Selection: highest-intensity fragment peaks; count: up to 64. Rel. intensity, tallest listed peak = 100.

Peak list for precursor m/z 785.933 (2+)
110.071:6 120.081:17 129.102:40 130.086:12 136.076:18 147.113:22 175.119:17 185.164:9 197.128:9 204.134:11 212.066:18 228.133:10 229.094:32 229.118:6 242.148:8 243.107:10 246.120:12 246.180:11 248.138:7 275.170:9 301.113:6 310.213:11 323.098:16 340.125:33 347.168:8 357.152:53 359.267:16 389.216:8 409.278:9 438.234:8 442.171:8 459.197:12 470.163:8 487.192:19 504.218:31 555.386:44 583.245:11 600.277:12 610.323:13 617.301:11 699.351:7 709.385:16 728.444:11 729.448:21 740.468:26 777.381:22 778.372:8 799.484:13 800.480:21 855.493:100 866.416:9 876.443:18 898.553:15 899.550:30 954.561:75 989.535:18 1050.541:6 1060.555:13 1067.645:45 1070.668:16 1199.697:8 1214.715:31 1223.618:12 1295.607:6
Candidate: NNQFLVN(+0.98)GQPVLVK (firm)
Mods: deamidation on N7; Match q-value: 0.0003
Peak labels: 147.113: y1; 246.180: y2; 359.267: y3; 555.386: y5; 740.468: y7; 855.493: y8; 954.561: y9; 1067.645: y10; 1214.715: y11; 229.094: b2; 357.152: b3; 504.218: b4; 617.301: b5; 129.102: y1-H2O; 130.086: y1-NH3; 212.066: b2-NH3; 340.125: b3-NH3; 487.192: b4-NH3; 600.277: b5-NH3; 699.351: b6-NH3; 197.128: int. PV; 243.107: int. NQ; 301.113: int. N(+0.98)GQ; 310.213: int. PVL; 389.216: int. QFL; 409.278: int. PVLV; 120.081: imm F

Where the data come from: The origin of the sample is Maribacter sp. MAR_2009_72. Experimental condition: strain: MAR_2009_72 (DSM 29384); material: cells; medium: HaHa_100V with 0.3 g/L casamino acids; treatment: galactose; dose: 2 g/L; time: harvest at OD600 0.25. The digesting enzyme was trypsin. The instrument was Q Exactive HF, and the fragmentation method was HCD.